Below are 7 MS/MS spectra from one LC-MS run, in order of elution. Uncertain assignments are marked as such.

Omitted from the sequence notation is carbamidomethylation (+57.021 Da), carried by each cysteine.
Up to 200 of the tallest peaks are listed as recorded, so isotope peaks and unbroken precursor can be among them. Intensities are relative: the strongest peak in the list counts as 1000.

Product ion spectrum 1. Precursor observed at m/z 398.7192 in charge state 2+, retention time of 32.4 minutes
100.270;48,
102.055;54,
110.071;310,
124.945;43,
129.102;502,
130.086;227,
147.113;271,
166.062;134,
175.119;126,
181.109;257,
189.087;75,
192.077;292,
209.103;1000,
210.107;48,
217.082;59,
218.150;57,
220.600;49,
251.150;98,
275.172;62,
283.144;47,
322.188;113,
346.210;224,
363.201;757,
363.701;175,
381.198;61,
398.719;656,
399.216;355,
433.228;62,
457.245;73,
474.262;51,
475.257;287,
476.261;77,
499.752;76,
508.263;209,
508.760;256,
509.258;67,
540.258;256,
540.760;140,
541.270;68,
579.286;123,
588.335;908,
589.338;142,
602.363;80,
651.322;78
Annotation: no assignments
Suggested sequence: no reliable match
Observed mass: 795.424 Da

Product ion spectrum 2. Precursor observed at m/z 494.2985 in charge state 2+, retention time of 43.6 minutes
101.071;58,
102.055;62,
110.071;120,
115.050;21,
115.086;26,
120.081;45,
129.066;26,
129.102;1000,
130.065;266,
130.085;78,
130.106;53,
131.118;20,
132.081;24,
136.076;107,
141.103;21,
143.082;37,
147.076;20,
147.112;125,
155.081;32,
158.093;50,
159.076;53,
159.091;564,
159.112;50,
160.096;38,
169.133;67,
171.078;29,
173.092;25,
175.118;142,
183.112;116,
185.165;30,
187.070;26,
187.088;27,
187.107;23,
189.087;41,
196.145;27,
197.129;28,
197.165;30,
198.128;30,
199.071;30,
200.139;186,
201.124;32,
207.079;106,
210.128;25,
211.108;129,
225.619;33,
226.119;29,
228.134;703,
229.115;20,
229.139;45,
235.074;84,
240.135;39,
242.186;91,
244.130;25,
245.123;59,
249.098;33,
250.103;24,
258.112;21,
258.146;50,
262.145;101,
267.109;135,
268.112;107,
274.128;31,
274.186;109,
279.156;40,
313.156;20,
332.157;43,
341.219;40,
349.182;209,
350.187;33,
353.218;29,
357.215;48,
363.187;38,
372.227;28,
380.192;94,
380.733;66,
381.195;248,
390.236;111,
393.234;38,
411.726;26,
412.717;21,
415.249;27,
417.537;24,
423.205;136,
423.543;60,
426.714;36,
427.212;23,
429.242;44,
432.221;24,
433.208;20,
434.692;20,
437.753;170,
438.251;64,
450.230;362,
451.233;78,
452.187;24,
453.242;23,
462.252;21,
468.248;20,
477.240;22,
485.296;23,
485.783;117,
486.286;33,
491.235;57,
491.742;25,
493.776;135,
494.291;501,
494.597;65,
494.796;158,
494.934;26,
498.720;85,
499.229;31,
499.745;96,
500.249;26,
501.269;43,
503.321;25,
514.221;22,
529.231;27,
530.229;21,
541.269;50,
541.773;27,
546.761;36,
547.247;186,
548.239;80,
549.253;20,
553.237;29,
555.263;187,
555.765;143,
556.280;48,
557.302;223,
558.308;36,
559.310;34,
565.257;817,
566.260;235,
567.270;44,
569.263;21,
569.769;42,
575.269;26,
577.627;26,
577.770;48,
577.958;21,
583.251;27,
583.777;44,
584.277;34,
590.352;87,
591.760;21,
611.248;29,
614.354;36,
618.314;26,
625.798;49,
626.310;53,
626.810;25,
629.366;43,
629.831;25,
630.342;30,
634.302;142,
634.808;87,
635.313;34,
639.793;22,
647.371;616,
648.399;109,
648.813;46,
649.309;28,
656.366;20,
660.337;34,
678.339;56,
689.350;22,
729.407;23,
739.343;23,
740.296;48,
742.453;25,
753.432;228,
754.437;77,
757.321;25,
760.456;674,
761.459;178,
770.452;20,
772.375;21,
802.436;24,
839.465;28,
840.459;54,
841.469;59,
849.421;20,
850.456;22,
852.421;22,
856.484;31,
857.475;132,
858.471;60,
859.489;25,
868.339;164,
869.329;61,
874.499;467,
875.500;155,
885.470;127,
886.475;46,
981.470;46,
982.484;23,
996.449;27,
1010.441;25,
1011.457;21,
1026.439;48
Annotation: 129.10 (y1-H2O) | 130.09 (y1-NH3) | 130.11 (y1-H2O isotope) | 147.11 (y1) | 200.14 (a2) | 210.13 (b2-H2O) | 211.11 (b2-NH3) | 228.13 (b2) | 229.14 (b2 isotope) | 240.14 (LGS-H2O internal) | 244.13 (y2-H2O) | 258.15 (LGS internal) | 341.22 (b3) | 372.23 (y3-H2O) | 380.73 (y7++) | 390.24 (y3) | 429.24 (y8-NH3++) | 437.75 (y8++) | 438.25 (y8++ isotope) | 468.25 (b5-NH3) | 485.30 (p-H2O++) | 485.78 (p-NH3++) | 486.29 (p-NH3++ isotope) | 503.32 (y4) | 590.35 (y5) | 629.37 (y6-H2O) | 630.34 (y6-NH3) | 647.37 (y6) | 742.45 (y7-H2O) | 760.46 (y7) | 761.46 (y7 isotope) | 841.47 (b8) | 856.48 (y8-H2O) | 857.48 (y8-NH3) | 858.47 (y8-NH3 isotope) | 874.50 (y8) | 875.50 (y8 isotope)
Suggested sequence: INLGSIKDK
How sure: 85%
Error: +6.5 ppm; Observed mass: 986.582 Da
Probably mixed in: IKDAETGHEQWIDTSSR, charge 4, m/z 493.99; its peaks: 175.12 (y1) | 242.19 (b2) | 349.18 (y3) | 357.22 (b3) | 450.23 (y4) | 565.26 (y5) | 678.34 (y6) | 852.42 (b8) | 981.47 (b9)

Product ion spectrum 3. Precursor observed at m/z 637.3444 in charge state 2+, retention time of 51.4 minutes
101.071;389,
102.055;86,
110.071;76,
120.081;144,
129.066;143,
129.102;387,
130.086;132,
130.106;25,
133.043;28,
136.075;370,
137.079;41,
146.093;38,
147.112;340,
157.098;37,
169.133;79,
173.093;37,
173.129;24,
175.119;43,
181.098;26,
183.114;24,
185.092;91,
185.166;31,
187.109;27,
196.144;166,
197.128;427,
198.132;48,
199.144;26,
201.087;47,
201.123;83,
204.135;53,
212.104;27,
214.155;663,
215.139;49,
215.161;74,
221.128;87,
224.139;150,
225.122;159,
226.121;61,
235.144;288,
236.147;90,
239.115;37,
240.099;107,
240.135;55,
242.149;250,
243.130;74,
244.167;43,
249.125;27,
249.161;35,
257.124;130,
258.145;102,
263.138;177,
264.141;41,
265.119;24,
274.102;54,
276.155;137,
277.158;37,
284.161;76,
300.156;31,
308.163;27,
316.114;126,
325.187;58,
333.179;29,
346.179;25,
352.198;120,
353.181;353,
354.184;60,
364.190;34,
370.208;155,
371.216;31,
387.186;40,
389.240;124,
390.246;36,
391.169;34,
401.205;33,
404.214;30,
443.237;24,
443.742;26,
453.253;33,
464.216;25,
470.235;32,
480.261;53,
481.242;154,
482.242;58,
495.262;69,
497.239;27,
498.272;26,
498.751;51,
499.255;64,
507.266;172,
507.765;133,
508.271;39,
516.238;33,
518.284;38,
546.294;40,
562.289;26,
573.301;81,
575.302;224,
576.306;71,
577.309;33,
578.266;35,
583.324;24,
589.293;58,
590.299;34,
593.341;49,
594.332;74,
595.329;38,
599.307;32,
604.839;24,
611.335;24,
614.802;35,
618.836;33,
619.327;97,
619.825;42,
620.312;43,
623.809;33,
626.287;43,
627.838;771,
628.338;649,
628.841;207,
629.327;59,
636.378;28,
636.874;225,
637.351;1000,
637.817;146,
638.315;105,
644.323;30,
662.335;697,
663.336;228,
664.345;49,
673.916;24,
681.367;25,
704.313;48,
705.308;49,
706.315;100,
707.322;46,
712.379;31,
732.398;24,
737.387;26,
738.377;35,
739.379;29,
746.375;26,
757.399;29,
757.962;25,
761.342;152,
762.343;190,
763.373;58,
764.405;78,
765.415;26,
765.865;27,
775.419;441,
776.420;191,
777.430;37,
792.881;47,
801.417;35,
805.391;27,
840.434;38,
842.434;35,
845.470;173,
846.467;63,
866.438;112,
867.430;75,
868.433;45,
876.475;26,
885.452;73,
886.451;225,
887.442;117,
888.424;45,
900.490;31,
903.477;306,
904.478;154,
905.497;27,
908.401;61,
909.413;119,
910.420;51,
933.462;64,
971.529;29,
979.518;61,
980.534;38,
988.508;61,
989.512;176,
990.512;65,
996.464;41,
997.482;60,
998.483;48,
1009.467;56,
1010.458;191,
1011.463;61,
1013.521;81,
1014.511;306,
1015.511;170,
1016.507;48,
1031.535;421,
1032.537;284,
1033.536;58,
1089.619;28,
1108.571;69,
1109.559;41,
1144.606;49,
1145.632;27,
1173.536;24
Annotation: 101.07 (a1) | 102.06 (immonium E) | 129.10 (y1-H2O) | 130.09 (y1-NH3) | 130.11 (y1-H2O isotope) | 147.11 (y1) | 173.13 (LS-CO internal) | 183.11 (LS-H2O internal) | 201.12 (LS internal) | 214.16 (a2) | 224.14 (b2-H2O) | 225.12 (b2-NH3) | 242.15 (b2) | 257.12 (QQ internal) | 258.15 (y2-H2O) | 274.10 (SGE internal) | 276.16 (y2) | 277.16 (y2 isotope) | 300.16 (GEL internal) | 352.20 (b3-H2O) | 353.18 (b3-NH3) | 354.18 (b3-NH3 isotope) | 370.21 (b3) | 371.22 (b3 isotope) | 387.19 (LSGE internal) | 389.24 (y3) | 390.25 (y3 isotope) | 443.24 (y8-H2O++) | 443.74 (y8-H2O++ isotope) | 480.26 (b4-H2O) | 481.24 (b4-NH3) | 482.24 (b4-NH3 isotope) | 507.27 (y9-H2O++) | 507.77 (y9-H2O++ isotope) | 508.27 (y9-H2O++ 2nd isotope) | 518.28 (y4) | 575.30 (y5) | 576.31 (y5 isotope) | 577.31 (y5 2nd isotope) | 593.34 (b5-H2O) | 627.84 (p-H2O++) | 628.34 (p-H2O++ isotope) | 628.84 (p-H2O++ 2nd isotope) | 644.32 (y6-H2O) | 662.34 (y6) | 663.34 (y6 isotope) | 664.35 (y6 2nd isotope) | 737.39 (b7-H2O) | 738.38 (b7-NH3) | 739.38 (b7-NH3 isotope) | 775.42 (y7) | 776.42 (y7 isotope) | 777.43 (y7 2nd isotope) | 866.44 (b8-H2O) | 886.45 (y8-NH3) | 903.48 (y8) | 904.48 (y8 isotope) | 979.52 (b9-H2O) | 1013.52 (y9-H2O) | 1014.51 (y9-NH3) | 1015.51 (y9-NH3 isotope) | 1016.51 (y9-NH3 2nd isotope) | 1031.54 (y9) | 1032.54 (y9 isotope) | 1033.54 (y9 2nd isotope) | 1108.57 (b10-H2O)
Suggested sequence: QIQQLSGELEK via the M+1 peak
How sure: 90%
Observed mass: 1272.674 Da (M+1 peak)

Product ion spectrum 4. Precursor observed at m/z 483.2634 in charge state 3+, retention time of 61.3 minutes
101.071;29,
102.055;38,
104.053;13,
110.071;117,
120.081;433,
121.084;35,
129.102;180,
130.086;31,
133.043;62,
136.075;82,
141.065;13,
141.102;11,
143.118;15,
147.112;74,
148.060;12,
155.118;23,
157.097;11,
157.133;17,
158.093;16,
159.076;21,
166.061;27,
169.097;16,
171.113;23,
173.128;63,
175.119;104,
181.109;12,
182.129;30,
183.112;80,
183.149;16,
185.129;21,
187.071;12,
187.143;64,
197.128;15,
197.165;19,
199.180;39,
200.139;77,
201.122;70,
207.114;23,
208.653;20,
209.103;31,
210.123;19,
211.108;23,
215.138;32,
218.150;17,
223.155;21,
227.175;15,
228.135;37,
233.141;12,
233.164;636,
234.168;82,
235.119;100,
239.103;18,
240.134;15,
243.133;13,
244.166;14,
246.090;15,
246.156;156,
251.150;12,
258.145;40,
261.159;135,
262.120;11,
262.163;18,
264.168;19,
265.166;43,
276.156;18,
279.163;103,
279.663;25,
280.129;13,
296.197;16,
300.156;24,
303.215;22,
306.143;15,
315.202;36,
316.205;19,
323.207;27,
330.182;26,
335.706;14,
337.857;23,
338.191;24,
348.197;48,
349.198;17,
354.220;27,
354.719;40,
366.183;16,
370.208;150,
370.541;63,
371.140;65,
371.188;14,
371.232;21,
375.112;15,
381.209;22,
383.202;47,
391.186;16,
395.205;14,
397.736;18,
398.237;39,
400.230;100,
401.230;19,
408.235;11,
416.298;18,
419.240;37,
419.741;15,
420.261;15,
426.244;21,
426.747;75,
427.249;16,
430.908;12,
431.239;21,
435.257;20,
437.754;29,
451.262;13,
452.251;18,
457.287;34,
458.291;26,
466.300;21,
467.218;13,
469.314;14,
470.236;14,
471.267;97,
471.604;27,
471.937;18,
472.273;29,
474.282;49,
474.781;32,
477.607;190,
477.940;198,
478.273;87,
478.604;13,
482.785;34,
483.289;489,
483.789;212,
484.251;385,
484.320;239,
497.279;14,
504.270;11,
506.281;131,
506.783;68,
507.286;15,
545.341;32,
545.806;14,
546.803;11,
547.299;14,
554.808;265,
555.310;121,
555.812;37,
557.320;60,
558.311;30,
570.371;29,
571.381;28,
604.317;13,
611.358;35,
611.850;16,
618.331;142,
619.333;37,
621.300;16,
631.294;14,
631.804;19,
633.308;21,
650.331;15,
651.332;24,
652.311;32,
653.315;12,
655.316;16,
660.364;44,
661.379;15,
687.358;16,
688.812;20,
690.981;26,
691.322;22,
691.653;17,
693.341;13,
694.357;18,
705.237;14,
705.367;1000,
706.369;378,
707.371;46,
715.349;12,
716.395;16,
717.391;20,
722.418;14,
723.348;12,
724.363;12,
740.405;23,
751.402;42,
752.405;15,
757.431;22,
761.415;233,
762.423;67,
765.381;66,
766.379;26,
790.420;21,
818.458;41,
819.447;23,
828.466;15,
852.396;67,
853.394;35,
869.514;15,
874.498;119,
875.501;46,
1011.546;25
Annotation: no assignments
Suggested sequence: none found
Observed mass: 1446.768 Da

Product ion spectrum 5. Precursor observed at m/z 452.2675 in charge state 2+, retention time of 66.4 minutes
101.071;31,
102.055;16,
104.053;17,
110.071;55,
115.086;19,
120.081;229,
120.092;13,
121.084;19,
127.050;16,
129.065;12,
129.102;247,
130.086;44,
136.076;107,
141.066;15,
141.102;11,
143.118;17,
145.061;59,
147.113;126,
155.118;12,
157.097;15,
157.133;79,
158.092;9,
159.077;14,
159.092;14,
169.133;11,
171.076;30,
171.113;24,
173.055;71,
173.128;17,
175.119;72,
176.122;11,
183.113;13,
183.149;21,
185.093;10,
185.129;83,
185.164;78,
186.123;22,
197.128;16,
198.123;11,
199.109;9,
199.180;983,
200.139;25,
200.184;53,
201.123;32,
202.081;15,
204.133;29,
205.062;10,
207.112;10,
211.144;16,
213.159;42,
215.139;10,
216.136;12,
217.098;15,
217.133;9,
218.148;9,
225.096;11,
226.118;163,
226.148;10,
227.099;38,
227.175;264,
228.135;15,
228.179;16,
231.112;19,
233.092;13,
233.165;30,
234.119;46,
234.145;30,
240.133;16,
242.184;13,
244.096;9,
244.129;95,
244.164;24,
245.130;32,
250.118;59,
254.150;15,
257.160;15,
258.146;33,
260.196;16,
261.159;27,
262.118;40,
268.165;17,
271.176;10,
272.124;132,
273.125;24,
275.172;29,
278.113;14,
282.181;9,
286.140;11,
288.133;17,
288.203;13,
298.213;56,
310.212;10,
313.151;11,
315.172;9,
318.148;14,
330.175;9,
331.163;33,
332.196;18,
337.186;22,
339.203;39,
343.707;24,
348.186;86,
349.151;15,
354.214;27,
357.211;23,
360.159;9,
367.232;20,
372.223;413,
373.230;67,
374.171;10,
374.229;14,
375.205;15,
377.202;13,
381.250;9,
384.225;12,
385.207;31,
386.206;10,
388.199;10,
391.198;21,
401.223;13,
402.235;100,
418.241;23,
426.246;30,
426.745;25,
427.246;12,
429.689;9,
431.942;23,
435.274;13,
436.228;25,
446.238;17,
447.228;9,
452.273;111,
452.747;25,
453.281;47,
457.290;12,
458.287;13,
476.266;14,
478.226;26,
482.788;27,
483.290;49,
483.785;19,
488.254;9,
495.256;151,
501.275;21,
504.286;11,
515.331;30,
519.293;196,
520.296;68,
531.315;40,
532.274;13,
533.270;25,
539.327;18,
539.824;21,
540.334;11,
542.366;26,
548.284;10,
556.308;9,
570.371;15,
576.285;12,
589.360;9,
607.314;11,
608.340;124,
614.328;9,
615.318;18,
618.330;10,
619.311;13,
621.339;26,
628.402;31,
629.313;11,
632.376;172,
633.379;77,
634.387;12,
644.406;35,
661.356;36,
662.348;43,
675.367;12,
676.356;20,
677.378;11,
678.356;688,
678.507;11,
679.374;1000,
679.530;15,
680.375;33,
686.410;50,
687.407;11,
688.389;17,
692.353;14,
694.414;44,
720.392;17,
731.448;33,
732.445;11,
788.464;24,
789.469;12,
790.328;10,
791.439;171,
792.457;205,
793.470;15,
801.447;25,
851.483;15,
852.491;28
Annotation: no assignments
Suggested sequence: no peptide assigned
Observed mass: 902.520 Da

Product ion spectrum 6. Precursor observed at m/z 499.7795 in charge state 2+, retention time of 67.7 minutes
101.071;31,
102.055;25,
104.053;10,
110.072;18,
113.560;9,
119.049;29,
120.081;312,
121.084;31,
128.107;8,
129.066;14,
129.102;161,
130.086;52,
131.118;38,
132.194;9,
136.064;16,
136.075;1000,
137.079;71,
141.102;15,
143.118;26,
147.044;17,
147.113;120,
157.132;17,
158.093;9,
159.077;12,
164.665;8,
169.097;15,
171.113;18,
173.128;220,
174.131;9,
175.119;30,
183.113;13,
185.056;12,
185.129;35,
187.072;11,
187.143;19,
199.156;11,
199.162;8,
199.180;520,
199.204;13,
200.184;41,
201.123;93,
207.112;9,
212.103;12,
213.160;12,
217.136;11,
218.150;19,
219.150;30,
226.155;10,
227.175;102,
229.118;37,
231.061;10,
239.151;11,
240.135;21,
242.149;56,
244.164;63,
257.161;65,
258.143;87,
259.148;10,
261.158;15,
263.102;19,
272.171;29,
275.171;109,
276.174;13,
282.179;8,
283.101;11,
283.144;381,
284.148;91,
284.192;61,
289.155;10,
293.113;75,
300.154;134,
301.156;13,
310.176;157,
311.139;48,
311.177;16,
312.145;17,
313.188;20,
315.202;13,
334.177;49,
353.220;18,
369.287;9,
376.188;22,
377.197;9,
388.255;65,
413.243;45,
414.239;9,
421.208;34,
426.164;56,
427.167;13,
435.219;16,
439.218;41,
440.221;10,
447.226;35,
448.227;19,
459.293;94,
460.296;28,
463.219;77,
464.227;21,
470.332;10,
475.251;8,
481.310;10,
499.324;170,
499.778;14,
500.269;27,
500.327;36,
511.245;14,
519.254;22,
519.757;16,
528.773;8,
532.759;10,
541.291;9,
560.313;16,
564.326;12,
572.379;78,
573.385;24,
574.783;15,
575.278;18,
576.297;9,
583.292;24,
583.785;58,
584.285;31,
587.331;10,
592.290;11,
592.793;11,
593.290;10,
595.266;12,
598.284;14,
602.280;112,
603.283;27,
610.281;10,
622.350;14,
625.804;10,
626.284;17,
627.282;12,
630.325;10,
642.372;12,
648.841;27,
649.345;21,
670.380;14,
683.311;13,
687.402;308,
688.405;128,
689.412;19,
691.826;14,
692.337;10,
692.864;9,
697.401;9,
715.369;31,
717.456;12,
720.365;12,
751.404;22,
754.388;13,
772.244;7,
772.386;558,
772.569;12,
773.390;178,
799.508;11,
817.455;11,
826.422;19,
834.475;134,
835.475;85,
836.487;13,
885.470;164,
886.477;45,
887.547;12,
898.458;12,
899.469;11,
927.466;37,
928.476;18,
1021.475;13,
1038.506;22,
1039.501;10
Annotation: 102.06 (immonium E) | 129.10 (y1-H2O) | 130.09 (y1-NH3) | 136.08 (immonium Y) | 137.08 (immonium Y isotope) | 143.12 (LG-CO internal) | 147.11 (y1) | 171.11 (LG internal) | 199.18 (a2) | 200.18 (a2 isotope) | 227.18 (b2) | 293.11 (YE internal) | 310.18 (y2) | 311.18 (y2 isotope) | 334.18 (GIY internal) | 421.21 (y3-H2O) | 439.22 (y3) | 440.22 (y3 isotope) | 463.22 (GIYE internal) | 464.23 (GIYE internal isotope) | 499.78 (p++) | 602.28 (y4) | 603.28 (y4 isotope) | 715.37 (y5) | 772.39 (y6) | 773.39 (y6 isotope) | 885.47 (y7) | 886.48 (y7 isotope)
Suggested sequence: LLGIYEYK
How sure: 99%
Error: -4.0 ppm; Observed mass: 997.544 Da

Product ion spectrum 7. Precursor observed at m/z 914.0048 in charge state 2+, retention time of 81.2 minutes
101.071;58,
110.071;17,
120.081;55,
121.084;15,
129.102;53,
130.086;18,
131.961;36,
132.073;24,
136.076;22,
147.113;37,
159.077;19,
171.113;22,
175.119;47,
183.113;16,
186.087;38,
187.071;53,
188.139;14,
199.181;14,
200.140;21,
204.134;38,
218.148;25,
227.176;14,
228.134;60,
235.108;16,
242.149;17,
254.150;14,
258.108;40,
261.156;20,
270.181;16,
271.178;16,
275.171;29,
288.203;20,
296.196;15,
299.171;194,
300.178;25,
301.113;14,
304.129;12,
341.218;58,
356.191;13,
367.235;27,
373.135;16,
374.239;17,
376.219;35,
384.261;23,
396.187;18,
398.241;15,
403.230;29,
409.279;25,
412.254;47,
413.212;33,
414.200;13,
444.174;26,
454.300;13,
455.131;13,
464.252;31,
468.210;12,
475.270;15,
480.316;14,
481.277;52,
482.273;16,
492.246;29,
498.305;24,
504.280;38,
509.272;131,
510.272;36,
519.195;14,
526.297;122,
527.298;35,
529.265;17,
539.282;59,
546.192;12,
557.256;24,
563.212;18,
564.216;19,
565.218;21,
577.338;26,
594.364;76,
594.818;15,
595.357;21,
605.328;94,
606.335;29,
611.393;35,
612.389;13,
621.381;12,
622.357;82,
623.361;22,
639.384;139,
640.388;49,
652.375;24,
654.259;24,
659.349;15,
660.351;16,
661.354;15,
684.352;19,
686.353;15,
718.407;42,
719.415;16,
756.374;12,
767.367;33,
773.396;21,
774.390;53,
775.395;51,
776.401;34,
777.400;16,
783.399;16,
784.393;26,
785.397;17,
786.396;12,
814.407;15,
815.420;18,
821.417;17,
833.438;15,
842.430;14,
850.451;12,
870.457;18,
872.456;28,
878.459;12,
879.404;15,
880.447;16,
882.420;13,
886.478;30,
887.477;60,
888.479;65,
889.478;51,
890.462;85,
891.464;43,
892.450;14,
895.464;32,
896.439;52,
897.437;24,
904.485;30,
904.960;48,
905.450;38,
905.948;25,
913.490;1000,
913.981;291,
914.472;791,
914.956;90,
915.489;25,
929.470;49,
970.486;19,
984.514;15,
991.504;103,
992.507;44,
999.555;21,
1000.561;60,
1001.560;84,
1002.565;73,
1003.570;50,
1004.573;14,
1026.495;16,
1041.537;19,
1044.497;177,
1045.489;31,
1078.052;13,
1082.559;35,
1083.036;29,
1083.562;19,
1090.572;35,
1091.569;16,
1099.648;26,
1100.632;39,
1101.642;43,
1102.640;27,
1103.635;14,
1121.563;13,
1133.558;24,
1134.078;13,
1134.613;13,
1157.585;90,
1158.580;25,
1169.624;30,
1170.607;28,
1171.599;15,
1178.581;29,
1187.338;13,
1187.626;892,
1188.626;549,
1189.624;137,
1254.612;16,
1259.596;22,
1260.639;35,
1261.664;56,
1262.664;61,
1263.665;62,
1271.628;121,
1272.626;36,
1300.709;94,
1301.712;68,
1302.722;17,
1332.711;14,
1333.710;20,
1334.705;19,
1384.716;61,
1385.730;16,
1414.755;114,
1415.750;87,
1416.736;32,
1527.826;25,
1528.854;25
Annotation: no assignments
Suggested sequence: unidentified
Observed mass: 1825.995 Da
Seems to contain ions of: IGQLNLPVTGDITTGQAK, charge 2, m/z 913.50; its peaks: 147.11 (y1) | 171.11 (b2) | 218.15 (y2) | 299.17 (b3) | 403.23 (y4) | 412.25 (b4) | 504.28 (y5) | 526.30 (b5) | 605.33 (y6) | 639.38 (b6) | 718.41 (y7) | 833.44 (y8) | 890.46 (y9) | 991.50 (y10) | 1090.57 (y11) | 1187.63 (y12) | 1300.71 (y13) | 1414.76 (y14)

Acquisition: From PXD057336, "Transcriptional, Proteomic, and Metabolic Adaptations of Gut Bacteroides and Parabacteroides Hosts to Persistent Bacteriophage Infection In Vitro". The proteins were cleaved with trypsin. Measured on Orbitrap Exploris 480 (HCD).